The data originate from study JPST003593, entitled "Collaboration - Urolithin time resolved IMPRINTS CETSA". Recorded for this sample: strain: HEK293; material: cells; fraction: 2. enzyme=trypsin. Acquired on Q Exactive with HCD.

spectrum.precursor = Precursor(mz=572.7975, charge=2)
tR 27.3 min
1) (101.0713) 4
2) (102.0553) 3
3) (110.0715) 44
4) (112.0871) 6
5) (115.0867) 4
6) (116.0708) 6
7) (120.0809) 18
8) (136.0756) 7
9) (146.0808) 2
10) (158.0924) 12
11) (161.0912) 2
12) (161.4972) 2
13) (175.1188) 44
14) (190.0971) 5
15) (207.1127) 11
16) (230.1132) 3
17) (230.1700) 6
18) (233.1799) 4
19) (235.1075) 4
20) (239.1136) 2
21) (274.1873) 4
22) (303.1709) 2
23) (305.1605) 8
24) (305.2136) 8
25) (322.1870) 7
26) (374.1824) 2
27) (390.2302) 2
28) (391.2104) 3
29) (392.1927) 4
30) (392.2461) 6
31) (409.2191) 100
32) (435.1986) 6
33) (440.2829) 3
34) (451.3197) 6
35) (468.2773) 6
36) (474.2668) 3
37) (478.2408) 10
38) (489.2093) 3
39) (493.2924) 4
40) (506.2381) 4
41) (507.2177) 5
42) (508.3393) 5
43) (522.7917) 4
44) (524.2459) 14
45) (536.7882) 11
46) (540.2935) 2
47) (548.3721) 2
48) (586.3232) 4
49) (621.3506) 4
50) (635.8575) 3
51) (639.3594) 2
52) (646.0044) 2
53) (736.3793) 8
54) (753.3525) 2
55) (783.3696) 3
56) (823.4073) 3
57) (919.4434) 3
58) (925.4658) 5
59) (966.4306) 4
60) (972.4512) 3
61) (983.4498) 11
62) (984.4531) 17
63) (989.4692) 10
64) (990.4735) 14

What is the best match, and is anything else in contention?
1) [TMTpro]-STQN[Deamidated]SFR, confident

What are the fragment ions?
175.1188: y1 +R
322.1870: y2 +F
409.2191: y3 +S
524.2459: y4 +N[Deamidated]
753.3525: y6 +TQ
392.2461: b1 +[TMTpro]-S
493.2924: b2 +T
621.3506: b3 +Q
736.3793: b4 +N[Deamidated]
823.4073: b5 +S
158.0924: y1-NH3
305.1605: y2-NH3
391.2104: y3-H2O
392.1927: y3-NH3
506.2381: y4-H2O
507.2177: y4-NH3
207.1127: internal SF-CO
230.1132: internal TQ
235.1075: internal SF
101.0713: immonium Q
112.0871: immonium R-NH3
120.0809: immonium F
305.2136: whole tag

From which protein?
ATP-dependent DNA helicase Q1 (RECQL, P46063), residues 593 to 599.

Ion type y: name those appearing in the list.
y1, y2, y3, y4 and y6.

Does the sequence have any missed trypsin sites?
There are none.

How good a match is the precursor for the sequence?
Taking 572.7995 as the calculated m/z, the error equals -3.5 ppm.